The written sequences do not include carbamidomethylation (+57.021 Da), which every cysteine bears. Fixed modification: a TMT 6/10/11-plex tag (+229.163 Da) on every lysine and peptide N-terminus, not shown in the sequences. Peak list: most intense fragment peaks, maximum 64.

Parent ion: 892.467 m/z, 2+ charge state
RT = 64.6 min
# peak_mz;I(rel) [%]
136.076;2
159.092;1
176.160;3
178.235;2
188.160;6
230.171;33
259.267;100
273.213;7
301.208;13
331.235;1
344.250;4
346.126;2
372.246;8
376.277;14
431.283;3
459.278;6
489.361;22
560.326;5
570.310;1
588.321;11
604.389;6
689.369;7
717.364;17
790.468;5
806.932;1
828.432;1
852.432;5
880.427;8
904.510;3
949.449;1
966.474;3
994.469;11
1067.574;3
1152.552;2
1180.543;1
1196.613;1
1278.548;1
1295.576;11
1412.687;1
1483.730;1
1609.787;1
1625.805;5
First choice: AASEEYNWDLK
Estimated probability: 99%
Close rivals: nothing close
Molecular formula: C75[13C]8H124N16[15N]2O25; Monoisotopic mass: 1782.9194 Da; Bonds covered: 10 of 10; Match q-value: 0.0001; Protein: 6-phosphogluconate dehydrogenase, NADP(+)-dependent, decarboxylating (gndA, P80859); Protein positions: 343-353; Taxon: Bacillus subtilis; Measured neutral mass: 1782.919 Da
Annotation: whole tag = 230.171; y2 = 489.361; b5 = 717.364; y1 = 376.277; b1 = 301.208; b4 = 588.321; b9 = 1295.576; b7 = 994.469; b2 = 372.246; b6 = 880.427; a1 = 273.213; a5 = 689.369; b3 = 459.278; y3 = 604.389; a4 = 560.326; y4 = 790.468; a6 = 852.432; a2 = 344.250; y5 = 904.510; a7 = 966.474; y6 = 1067.574; a3 = 431.283; a8 = 1152.552; immonium Y = 136.076; int(SEE) = 346.126; immonium W = 159.092; b9-NH3 = 1278.548; b8 = 1180.543; y7 = 1196.613; b4-H2O = 570.310; y9 = 1412.687; y10 = 1483.730

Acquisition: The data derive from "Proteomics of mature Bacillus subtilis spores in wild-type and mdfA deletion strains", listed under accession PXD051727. The sample was prepared from Bacillus subtilis PY79. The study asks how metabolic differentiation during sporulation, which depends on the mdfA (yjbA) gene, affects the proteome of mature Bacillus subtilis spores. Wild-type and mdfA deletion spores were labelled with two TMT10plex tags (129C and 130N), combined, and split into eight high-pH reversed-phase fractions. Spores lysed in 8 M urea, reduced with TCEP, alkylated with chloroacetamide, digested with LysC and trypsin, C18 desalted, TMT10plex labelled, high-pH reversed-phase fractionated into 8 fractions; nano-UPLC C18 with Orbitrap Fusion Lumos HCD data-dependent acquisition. Conditions of this sample: strain: PY79; material: mature spores; extract: high pH reversed-phase peptide fraction; fraction: 3. Digested with trypsin.